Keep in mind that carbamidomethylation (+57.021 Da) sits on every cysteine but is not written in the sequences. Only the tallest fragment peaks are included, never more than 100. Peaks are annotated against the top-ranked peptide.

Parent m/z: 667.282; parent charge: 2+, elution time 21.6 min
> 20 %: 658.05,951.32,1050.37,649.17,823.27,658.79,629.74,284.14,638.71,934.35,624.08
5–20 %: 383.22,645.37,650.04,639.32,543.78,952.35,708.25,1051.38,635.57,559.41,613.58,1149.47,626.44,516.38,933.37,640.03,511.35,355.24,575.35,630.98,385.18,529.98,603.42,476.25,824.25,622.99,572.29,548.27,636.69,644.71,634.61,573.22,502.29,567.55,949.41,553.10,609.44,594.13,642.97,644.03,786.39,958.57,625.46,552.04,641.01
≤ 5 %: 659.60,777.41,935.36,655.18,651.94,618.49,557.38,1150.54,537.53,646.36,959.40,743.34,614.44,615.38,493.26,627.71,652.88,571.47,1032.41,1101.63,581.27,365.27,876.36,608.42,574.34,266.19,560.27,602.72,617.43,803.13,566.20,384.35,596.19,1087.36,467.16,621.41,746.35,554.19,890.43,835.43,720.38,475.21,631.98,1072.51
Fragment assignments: y4 (385.18) | y5 (548.27) | y6 (708.25) | y7 (823.27) | y8 (951.32) | y9 (1050.37) | y10 (1149.47) | y10 2+ (575.35) | y11 2+ (624.08) | b3 (284.14) | b4 (383.22) | b5 (511.35) | b6 (626.44) | b7 (786.39) | b8 (949.41) | b9 2+ (543.78) | b11 2+ (629.74) | y8-H2O (933.37) | y8-NH3 (934.35) | y9-H2O (1032.41) | b3-H2O (266.19) | b4-H2O (365.27) | b5-H2O (493.26) | a4 (355.24) | prec-H2O 2+ (658.05) | b4 isotope (384.35) | y7 isotope (824.25) | y8-NH3 isotope (935.36) | y8 isotope (952.35) | y9 isotope (1051.38) | y10 isotope (1150.54)
Candidates: {"SPVVQDCYHGDG": "very high, 99%"}
Mods: only the fixed ones
Formula: C55H80N16O21S
Intensity explained: 53%
Cleavage: one end was not made by the enzyme
Residues the ladder does not order: G10-D11

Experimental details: Recorded for this sample: run type: standard; material: synthetic tryptic peptide pool. Fragmentation was carried out by CID, with Orbitrap Fusion ETD as the instrument. The fragment scans are low resolution (about ±0.5 m/z). These are synthetic peptides, not a digest.